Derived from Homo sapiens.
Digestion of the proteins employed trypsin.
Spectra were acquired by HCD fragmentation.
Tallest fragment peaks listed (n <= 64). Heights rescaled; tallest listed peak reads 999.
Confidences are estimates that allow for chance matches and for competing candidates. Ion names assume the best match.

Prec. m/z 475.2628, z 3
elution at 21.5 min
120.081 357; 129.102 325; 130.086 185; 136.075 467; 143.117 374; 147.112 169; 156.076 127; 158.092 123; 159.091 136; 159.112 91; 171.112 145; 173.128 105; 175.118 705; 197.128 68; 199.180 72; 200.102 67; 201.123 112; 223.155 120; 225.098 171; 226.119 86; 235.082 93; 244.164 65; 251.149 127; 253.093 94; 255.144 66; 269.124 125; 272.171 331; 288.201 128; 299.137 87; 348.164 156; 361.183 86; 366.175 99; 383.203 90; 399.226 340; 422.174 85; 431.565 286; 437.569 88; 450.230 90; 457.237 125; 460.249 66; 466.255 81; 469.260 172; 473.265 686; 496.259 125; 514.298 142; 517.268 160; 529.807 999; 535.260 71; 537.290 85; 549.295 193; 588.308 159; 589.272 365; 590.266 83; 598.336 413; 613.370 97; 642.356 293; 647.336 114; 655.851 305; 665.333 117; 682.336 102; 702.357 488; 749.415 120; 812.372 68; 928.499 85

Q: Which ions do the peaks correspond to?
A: y1 = 175.12; y5 = 642.36; y7(2+) = 473.27; y8(2+) = 529.81; y9(2+) = 598.34; y9(3+) = 399.23; y10(2+) = 655.85; y10(3+) = 437.57; b3 = 366.18; y1-NH3 = 158.09; y7-NH3 = 928.50; y10-NH3(2+) = 647.34; b3-H2O = 348.16; b6-NH3(2+) = 383.20; a2 = 201.12; parent-H2O(3+) = 469.26; imm. F = 120.08

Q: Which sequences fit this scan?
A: LN(+0.98)HIFRPQIER, 0.98